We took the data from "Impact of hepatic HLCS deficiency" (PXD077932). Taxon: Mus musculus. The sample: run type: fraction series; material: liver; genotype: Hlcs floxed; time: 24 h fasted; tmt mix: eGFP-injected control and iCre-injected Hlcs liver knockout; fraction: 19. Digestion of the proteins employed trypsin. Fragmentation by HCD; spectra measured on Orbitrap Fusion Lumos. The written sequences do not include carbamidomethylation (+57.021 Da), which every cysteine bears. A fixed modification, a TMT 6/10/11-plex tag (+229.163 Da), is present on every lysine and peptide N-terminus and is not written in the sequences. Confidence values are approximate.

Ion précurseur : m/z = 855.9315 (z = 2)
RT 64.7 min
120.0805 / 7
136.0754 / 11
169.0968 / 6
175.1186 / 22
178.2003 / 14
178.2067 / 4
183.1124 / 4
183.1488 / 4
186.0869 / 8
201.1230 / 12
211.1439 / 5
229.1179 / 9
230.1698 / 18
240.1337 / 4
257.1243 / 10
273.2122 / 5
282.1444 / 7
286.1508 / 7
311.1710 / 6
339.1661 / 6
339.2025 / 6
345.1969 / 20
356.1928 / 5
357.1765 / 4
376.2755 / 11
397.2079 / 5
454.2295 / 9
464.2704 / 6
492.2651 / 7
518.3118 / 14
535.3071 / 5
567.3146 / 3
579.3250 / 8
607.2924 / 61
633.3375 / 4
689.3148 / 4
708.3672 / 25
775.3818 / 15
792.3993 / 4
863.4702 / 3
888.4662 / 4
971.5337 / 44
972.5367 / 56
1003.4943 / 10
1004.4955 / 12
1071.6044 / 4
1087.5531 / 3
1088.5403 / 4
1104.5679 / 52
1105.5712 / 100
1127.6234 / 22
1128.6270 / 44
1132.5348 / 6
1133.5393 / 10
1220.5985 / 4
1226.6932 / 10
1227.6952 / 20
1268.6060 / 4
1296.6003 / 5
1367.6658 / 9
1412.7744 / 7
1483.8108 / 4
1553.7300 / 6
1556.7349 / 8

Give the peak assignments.
y1 +R 175.12
y4 +YLQ 579.33
y5 +E 708.37
y9 1104.57
b1 +D 345.20
b2 +F 492.27
b3 +D 607.29
b5 +PA 775.38
b6 +I 888.47
b7 +N[Deamidated] 1003.49
b8 +E 1132.53
y2-NH3 286.15
a2 464.27
DPAI internal 397.21
PAIN[Deamidated]EY internal 689.31
immonium F 120.08
immonium Y 136.08
intact tag 230.17
b7 isotope 1004.50

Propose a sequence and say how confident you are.
DFDPAIN[Deamidated]EYLQR (99%)

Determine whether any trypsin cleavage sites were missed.
It has none.

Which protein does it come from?
Fructose-1,6-bisphosphatase 1 (Fbp1, Q9QXD6), residues 219 to 230; it is shared, with other genes numbering 1.

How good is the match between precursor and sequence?
Compared with the calculated m/z (855.9305), the error amounts to +1.2 ppm.

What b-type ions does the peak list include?
b1, b2, b3, b5, b6, b7 and b8.